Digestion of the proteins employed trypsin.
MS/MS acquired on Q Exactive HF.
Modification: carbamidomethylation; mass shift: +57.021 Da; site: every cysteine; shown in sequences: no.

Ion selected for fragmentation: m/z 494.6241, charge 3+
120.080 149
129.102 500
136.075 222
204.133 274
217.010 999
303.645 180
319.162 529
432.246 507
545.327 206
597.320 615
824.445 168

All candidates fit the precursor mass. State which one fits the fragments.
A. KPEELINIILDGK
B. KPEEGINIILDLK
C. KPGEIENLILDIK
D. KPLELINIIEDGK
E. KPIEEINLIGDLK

Option A, KPEELINIILDGK.

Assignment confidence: very high
What each peak is:
b(5) 597.320
y(3) 319.162
y(4) 432.246
y(1)-H2O 129.102
y(2) 204.133
y(5) 545.327
b(7) 824.445